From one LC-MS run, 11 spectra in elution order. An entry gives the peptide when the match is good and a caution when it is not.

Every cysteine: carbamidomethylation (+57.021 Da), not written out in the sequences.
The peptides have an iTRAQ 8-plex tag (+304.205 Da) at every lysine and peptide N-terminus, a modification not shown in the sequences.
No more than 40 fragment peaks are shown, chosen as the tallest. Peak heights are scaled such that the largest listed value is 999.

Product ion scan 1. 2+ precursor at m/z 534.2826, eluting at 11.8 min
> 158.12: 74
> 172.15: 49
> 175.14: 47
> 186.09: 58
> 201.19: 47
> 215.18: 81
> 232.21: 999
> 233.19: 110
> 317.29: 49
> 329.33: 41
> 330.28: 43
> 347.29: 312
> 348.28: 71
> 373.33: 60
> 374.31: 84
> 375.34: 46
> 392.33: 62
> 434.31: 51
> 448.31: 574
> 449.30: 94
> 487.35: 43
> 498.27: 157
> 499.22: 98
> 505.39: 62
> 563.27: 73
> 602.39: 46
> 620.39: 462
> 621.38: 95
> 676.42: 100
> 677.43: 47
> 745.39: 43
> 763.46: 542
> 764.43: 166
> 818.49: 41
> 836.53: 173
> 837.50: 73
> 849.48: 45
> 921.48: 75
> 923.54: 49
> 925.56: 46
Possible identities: {"SIDSEGR": "75%", "SLDSEGR": "10%"}
These differ only by I and L, which have the same mass.
Peak annotations for the leading candidate: 232.21 -> y(2) | 448.31 -> y(4) | 620.39 -> b(3) | 836.53 -> b(5) | 676.42 -> y(6) | 621.38 -> b(3) M+1 | 449.30 -> y(4) M+1 | 215.18 -> y(2)-NH3 | 158.12 -> y(1)-NH3 | 563.27 -> y(5) | 837.50 -> b(5) M+1 | 505.39 -> b(2) | 392.33 -> b(1) | 677.43 -> y(6) M+1 | 175.14 -> y(1) | 602.39 -> b(3)-H2O | 487.35 -> b(2)-H2O | 818.49 -> b(5)-H2O

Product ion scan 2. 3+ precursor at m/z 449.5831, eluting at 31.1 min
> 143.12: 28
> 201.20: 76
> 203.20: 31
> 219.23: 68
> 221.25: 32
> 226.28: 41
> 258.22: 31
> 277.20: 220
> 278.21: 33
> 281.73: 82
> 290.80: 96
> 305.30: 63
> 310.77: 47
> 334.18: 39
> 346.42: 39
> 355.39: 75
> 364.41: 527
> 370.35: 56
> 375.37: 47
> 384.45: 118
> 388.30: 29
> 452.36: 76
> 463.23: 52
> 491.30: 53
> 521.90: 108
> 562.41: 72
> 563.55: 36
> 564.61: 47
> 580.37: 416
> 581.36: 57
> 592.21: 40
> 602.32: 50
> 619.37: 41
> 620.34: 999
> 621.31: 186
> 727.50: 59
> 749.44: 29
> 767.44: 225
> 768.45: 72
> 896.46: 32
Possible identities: {"M[+15.9949]GAGCVK": "40%"}
Peak annotations: 580.37 -> b(3) | 767.44 -> y(4) | 384.45 -> y(4)++ | 290.80 -> b(3)++ | 452.36 -> b(1) | 768.45 -> y(4) M+1 | 562.41 -> b(3)-H2O | 581.36 -> b(3) M+1 | 491.30 -> b(2)-H2O | 619.37 -> b(4)-H2O | 226.28 -> y(1)++ | 563.55 -> b(3)-H2O M+1 | 896.46 -> b(6)

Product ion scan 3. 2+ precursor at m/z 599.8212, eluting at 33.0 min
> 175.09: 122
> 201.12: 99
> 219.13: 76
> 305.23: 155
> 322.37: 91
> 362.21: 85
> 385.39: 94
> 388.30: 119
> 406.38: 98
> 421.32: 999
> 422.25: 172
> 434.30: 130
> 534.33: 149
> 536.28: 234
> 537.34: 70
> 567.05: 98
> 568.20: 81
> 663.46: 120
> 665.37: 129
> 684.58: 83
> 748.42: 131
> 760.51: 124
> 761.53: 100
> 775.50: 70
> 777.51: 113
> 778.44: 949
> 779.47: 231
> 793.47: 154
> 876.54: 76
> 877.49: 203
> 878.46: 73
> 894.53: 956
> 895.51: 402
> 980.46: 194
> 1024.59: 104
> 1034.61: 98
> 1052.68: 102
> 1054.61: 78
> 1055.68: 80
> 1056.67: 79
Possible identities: {"TQEDVFR": "90%"}
Molecular formula: C45[13C]7H83N14[15N]O17
Explained intensity: 56%
Order not shown by the fragments: none
Peak annotations: 421.32 -> y(3) | 778.44 -> b(4) | 536.28 -> y(4) | 779.47 -> b(4) M+1 | 877.49 -> b(5) | 422.25 -> y(3) M+1 | 305.23 -> y(2)-NH3 | 793.47 -> y(6) | 534.33 -> b(2) | 665.37 -> y(5) | 760.51 -> b(4)-H2O | 175.09 -> y(1) | 663.46 -> b(3) | 1024.59 -> b(6) | 406.38 -> b(1) | 322.37 -> y(2) | 878.46 -> b(5) M+1 | 537.34 -> y(4) M+1 | 775.50 -> y(6)-H2O

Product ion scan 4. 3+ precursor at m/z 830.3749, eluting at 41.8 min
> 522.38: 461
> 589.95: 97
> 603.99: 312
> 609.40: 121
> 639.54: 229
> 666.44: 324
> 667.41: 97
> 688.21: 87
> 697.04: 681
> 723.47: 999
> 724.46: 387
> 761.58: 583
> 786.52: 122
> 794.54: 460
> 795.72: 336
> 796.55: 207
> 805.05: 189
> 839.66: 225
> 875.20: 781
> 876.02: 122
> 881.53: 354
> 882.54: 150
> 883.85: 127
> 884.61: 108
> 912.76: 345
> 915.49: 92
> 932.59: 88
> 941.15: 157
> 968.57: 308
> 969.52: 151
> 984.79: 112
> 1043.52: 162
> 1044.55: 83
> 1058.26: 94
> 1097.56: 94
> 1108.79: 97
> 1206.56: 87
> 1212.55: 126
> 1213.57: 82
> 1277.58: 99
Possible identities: unassigned

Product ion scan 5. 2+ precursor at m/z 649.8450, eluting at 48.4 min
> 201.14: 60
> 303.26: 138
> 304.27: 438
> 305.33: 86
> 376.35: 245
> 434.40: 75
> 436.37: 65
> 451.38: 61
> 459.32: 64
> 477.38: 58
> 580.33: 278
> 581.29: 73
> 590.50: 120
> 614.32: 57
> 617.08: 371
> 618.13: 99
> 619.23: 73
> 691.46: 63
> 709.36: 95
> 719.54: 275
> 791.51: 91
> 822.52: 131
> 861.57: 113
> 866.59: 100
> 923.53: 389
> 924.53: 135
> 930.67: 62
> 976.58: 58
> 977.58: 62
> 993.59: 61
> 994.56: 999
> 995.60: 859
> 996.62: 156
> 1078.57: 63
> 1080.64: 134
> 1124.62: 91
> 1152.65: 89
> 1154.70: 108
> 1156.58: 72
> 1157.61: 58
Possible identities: {"ATLEFEER": "98%"}
Molecular formula: C50[13C]7H91N14[15N]O19
Explained intensity: 39%
Order not shown by the fragments: none
Peak annotations: 304.27 -> y(2) | 923.53 -> y(7) | 580.33 -> y(4) | 719.54 -> b(4) | 376.35 -> b(1) | 924.53 -> y(7) M+1 | 822.52 -> y(6) | 590.50 -> b(3) | 866.59 -> b(5) | 709.36 -> y(5) | 1124.62 -> b(7) | 581.29 -> y(4) M+1 | 459.32 -> b(2)-H2O | 977.58 -> b(6)-H2O | 477.38 -> b(2)

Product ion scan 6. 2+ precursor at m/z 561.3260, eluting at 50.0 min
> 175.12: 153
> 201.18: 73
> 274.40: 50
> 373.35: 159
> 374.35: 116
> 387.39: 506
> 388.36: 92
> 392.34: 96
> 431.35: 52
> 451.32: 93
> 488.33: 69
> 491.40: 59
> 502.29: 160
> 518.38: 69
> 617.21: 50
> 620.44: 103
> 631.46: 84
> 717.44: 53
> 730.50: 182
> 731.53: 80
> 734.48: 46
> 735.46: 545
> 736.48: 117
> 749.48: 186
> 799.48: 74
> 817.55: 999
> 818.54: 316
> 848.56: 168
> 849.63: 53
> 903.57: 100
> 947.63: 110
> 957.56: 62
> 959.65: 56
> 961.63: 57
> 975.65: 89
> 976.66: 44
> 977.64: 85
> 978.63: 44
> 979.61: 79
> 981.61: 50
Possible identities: {"SVEDLVR": "90%"}
Molecular formula: C41[13C]7H84N13[15N]O16
Explained intensity: 47%
Order not shown by the fragments: none
Peak annotations: 735.46 -> b(4) | 387.39 -> y(3) | 730.50 -> y(6) | 848.56 -> b(5) | 502.29 -> y(4) | 175.12 -> y(1) | 736.48 -> b(4) M+1 | 947.63 -> b(6) | 620.44 -> b(3) | 392.34 -> b(1) | 388.36 -> y(3) M+1 | 631.46 -> y(5) | 731.53 -> y(6) M+1 | 491.40 -> b(2) | 849.63 -> b(5) M+1 | 717.44 -> b(4)-H2O | 274.40 -> y(2)

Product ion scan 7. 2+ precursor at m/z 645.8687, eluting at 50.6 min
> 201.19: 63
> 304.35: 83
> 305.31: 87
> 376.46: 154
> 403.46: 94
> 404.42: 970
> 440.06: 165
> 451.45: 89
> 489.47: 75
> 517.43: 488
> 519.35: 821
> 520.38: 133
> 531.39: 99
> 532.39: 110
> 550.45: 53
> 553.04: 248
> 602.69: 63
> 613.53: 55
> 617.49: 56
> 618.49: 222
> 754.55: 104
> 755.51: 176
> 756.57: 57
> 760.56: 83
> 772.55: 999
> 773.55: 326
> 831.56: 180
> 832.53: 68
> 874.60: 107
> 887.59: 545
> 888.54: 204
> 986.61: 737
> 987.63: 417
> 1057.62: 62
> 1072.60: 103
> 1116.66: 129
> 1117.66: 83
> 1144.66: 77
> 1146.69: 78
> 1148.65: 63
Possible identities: {"VDQLNLER": "85%"}
Molecular formula: C48[13C]7H95N16[15N]O18
Explained intensity: 58%
Order not shown by the fragments: Q3-L4
Peak annotations: 772.55 -> y(6) | 404.42 -> b(1) | 519.35 -> b(2) | 887.59 -> y(7) | 773.55 -> y(6) M+1 | 888.54 -> y(7) M+1 | 755.51 -> y(6)-NH3 | 376.46 -> a(1) | 520.38 -> b(2) M+1 | 1116.66 -> b(7) | 874.60 -> b(5) | 754.55 -> y(6)-H2O | 531.39 -> y(4) | 304.35 -> y(2) | 1117.66 -> b(7) M+1 | 760.56 -> b(4) | 756.57 -> y(6)-NH3 M+1

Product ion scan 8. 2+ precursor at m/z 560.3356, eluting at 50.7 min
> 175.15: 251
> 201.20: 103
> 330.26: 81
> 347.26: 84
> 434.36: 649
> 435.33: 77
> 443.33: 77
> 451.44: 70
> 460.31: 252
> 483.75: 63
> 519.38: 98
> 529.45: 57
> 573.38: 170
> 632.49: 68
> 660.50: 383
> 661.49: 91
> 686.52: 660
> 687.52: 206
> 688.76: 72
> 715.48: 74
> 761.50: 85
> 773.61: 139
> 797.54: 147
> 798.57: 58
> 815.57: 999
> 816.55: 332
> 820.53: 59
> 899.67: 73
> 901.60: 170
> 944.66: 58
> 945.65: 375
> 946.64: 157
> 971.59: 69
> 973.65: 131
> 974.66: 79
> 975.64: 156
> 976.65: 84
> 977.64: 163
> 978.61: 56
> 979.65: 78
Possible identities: unknown

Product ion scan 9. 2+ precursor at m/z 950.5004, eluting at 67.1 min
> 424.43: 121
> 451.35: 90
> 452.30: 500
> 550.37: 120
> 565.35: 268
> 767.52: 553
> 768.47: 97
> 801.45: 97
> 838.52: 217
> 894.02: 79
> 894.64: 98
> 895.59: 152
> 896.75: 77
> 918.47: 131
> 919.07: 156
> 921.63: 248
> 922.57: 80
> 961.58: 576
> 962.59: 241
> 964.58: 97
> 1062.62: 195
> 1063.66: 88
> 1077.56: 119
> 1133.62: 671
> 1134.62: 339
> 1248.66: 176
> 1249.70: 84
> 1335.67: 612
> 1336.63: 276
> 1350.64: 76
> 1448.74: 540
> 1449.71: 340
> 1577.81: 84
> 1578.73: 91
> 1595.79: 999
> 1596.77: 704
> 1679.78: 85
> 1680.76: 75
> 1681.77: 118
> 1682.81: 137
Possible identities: {"FISDATPQGEVYLR": "90%"}
Molecular formula: C79[13C]7H134N21[15N]O26
Explained intensity: 79%
Order not shown by the fragments: P7-E10, Y12-R14
Peak annotations: 1595.79 -> b(12)-NH3 | 1596.77 -> b(12)-NH3 M+1 | 1133.62 -> y(10) | 1335.67 -> y(12) | 961.58 -> y(8) | 767.52 -> b(4) | 1448.74 -> y(13) | 452.30 -> b(1) | 1134.62 -> y(10) M+1 | 1336.63 -> y(12) M+1 | 565.35 -> b(2) | 921.63 -> b(6)-H2O | 962.59 -> y(8) M+1 | 838.52 -> b(5) | 1062.62 -> y(9) | 1248.66 -> y(11) | 550.37 -> y(4) | 768.47 -> b(4) M+1 | 451.35 -> y(3) | 1063.66 -> y(9) M+1 | 1249.70 -> y(11) M+1 | 922.57 -> b(6)-H2O M+1 | 1350.64 -> b(10)

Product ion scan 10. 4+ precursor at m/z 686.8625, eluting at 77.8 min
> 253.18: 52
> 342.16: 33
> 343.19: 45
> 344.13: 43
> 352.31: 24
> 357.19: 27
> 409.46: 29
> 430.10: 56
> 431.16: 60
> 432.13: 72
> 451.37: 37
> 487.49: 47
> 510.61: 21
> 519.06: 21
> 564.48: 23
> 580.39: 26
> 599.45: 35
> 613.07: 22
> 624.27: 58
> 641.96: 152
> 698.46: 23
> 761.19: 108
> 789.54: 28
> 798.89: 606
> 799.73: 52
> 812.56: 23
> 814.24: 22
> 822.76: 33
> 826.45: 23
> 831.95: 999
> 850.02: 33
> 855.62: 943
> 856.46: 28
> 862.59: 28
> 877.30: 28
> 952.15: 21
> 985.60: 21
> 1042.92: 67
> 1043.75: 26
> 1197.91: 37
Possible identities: no confident match

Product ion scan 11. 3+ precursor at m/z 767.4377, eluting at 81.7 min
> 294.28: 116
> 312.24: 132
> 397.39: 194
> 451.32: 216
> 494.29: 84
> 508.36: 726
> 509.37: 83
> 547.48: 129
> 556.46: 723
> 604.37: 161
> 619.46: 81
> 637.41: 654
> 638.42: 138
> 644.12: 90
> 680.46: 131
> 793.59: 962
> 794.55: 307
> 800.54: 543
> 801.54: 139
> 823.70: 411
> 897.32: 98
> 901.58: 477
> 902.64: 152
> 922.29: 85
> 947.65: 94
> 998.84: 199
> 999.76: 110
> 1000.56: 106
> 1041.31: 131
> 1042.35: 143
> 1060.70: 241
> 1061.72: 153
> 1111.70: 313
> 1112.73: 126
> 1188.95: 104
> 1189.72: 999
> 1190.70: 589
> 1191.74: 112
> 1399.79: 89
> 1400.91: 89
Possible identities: not identified

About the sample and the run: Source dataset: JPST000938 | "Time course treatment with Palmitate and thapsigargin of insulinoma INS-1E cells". Sample species: Rattus rattus. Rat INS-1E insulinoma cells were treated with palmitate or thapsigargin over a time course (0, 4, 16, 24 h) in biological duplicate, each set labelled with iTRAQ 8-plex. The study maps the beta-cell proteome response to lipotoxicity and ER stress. The sample: material: INS-1E insulinoma cells; strain: INS-1E. Protease used: trypsin. Measured on LTQ Orbitrap Velos (CID). Expect fragment mass errors of up to 0.5 m/z.